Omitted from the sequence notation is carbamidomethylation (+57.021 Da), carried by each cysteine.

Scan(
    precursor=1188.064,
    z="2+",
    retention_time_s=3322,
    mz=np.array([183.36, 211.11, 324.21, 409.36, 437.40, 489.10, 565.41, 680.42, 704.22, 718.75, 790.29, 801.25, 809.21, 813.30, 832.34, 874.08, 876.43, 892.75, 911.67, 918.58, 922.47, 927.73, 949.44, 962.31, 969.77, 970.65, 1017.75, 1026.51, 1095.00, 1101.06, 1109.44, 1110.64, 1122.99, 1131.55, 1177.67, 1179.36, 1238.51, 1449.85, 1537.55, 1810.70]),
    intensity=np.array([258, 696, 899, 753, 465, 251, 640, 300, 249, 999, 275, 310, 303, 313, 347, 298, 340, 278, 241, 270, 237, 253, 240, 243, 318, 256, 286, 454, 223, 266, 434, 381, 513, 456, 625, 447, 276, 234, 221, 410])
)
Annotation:
m/z 489.10: y4
m/z 704.22: y6
m/z 949.44: y9
m/z 1109.44: y10
m/z 1238.51: y11
m/z 1537.55: y14
m/z 1810.70: y17
m/z 969.77: y18++
m/z 1026.51: y19++
m/z 1131.55: y21++
m/z 211.11: b2
m/z 324.21: b3
m/z 437.40: b4
m/z 565.41: b5
m/z 680.42: b6
m/z 1017.75: y19-H2O++
m/z 409.36: a4
m/z 1179.36: precursor-H2O++
m/z 1110.64: y10 13C
ID: IPLIQN[Deamidated]GTADLECGSTTNNAER
Assignment confidence: secure, 98%
Modifications: deamidation on N6 | Elemental formula: C96H159N29O39S | Monoisotopic mass: 2374.1071 Da | Explained intensity: 54% | Bond coverage: 12 of 21 | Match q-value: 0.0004 | Neutral mass: 2374.113 Da

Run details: The peptides come from proteins digested with trypsin. Data were collected with HCD fragmentation on Orbitrap Fusion. Fragment m/z values are accurate only to about 0.5.